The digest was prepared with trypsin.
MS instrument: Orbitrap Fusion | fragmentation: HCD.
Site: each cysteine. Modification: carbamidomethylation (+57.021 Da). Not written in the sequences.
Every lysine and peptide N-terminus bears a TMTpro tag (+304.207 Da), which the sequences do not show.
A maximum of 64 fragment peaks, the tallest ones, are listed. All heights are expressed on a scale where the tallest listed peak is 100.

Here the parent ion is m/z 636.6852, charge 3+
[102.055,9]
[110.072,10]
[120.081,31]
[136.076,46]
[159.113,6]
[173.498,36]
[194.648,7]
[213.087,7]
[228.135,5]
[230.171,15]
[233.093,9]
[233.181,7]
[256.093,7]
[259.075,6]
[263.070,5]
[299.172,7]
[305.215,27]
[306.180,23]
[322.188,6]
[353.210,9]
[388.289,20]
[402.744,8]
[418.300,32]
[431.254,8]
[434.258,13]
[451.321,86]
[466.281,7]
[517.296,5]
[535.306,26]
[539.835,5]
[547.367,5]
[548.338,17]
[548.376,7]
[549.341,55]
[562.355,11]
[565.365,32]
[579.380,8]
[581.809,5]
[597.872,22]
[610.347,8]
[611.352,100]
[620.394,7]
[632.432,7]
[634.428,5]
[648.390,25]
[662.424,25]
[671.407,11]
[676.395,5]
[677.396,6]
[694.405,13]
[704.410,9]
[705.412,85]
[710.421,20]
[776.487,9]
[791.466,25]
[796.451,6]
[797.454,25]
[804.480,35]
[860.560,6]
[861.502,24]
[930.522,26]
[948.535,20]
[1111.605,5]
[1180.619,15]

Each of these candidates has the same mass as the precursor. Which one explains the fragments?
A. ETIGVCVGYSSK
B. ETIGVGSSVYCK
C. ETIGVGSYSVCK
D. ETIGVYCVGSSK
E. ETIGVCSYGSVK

C fits best. The number of matched b and y ions is 6 for A, 10 for B, 13 for C, 6 for D and 6 for E.

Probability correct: 99%
Matched peaks: 451.32 [y1], 611.35 [y2], 306.18 [y2^2], 710.42 [y3], 797.45 [y4], 434.26 [b1], 535.31 [b2], 648.39 [b3], 705.41 [b4], 804.48 [b5], 861.50 [b6], 948.54 [b7], 1111.61 [b8], 517.30 [b2-H2O], 930.52 [b7-H2O], 1180.62 [b9-H2O], 620.39 [a3], 776.49 [a5], 102.06 [immonium E], 136.08 [immonium Y], 305.22 [tag ion]